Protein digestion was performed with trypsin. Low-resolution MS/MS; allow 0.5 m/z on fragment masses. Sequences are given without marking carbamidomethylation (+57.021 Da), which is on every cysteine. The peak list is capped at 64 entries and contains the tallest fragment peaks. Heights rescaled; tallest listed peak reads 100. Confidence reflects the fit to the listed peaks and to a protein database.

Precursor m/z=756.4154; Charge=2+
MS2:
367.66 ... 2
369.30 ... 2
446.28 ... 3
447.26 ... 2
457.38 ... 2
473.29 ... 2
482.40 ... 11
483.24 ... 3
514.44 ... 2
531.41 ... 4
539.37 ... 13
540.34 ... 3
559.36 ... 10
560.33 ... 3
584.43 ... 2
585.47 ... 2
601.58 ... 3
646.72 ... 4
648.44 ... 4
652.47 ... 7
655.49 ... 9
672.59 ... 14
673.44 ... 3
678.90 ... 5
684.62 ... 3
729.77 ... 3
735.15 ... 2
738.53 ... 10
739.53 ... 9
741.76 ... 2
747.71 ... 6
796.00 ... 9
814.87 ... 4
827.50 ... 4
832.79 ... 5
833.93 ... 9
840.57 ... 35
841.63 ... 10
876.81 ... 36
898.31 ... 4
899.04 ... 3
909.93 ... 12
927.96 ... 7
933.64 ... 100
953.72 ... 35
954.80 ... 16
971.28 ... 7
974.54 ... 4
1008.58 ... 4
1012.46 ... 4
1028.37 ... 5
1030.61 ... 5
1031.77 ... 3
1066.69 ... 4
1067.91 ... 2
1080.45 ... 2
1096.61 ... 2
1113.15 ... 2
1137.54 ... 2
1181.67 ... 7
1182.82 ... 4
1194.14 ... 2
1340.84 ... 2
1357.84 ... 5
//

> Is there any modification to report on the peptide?
Yes (a heavy SILAC label on K14).

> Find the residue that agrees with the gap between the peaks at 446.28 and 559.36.
With a residue mass of 113.08, leucine or isoleucine (L/I) matches the gap of 113.08.

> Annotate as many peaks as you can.
482.40: y4; 539.37: y5 +G; 652.47: y6 +I; 840.57: y8 +ST; 953.72: y9 +I; 1066.69: y10 +I; 1181.67: y11 +D; 446.28: b4; 559.36: b5 +I; 672.59: b6 +I; 1030.61: b10; 1357.84: b13 +DLV; 1340.84: b13-NH3; 531.41: a5; 655.49: b6-NH3 or y12++; 483.24: y4 iso1; 540.34: y5 iso1; 560.33: b5 iso1; 673.44: b6 iso1; 841.63: y8 iso1; 954.80: y9 iso1; 1031.77: b10 iso1; 1182.82: y11 iso1

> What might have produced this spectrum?
MAQDIISTIGDLVK[+8.0142]
Probability correct: 99%

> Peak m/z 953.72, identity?
m/z 953.72 is due to y9, that is, the last 9 residues (ISTIGDLVK), charge 1+.

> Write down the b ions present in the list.
b4, b5, b6, b10 and b13.

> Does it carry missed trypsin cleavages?
None were missed.